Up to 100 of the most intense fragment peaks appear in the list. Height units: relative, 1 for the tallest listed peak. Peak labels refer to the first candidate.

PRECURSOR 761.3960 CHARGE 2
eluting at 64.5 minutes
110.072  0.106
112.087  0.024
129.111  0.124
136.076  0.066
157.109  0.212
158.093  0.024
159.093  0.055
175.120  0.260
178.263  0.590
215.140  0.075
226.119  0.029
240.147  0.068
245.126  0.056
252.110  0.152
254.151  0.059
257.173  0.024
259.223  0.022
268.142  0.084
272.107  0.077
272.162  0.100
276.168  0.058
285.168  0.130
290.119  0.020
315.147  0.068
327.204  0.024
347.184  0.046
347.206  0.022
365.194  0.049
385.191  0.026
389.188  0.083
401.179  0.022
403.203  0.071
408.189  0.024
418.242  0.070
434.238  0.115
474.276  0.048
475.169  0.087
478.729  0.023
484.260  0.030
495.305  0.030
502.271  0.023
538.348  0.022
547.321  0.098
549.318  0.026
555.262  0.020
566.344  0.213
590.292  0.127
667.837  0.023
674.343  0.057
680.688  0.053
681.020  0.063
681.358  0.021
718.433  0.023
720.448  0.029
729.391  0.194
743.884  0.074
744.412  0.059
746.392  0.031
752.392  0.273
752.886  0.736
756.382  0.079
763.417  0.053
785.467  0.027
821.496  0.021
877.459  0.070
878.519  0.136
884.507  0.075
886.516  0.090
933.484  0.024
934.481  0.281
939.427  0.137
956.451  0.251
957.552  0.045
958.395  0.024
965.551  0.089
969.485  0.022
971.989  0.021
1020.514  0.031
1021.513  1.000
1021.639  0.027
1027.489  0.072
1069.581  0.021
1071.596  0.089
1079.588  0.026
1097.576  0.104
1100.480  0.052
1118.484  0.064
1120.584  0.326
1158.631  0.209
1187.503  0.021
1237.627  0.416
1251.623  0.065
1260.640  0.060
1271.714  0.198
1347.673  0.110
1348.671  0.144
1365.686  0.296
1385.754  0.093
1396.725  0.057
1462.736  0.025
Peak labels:
y1: 175.120
y8: 956.451
y8++: 478.729
y9: 1027.489
y11: 1237.627
y12: 1365.686
b2: 285.168
b4: 495.305
b5: 566.344
b10: 1097.576
b11: 1260.640
b12: 1347.673
b12++: 674.343
y1-H2O: 157.109
y1-NH3: 158.093
y2-NH3: 245.126
y3-NH3: 408.189
y8-NH3: 939.427
y12-NH3: 1348.671
b2-NH3: 268.142
b3-NH3: 365.194
b5-NH3: 549.318
a2: 257.173
a5: 538.348
a10: 1069.581
parent-H2O++: 752.392
parent-NH3++: 752.886
imm R-NH3: 112.087
imm Y: 136.076
Suggested sequence: RQPLAPPSSYYSR
ID confidence: high
PTMs: none
Formula: C68H104N20O20
Species: Rhizobium etli
Stretches of unproven order: P3-L4, P6-Y10

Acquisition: Species sampled: Rhizobium etli CFN 42. Comparative proteomics of Rhizobium etli CFN42 grown free-living for 6 h in ammonium-succinate minimal medium versus bacteroids isolated from Phaseolus vulgaris nodules at 18 days post-inoculation. Protein profiles were used to identify condition-specific isoenzymes and to infer transcriptional regulatory networks for each state. Sample conditions: strain: CFN42; material: bacteroids from root nodules; setting: symbiosis with Phaseolus vulgaris; time: 18 days post-inoculation. Peptides were produced with trypsin as the protease. The measurements used LTQ as the mass spectrometer and HCD for fragmentation.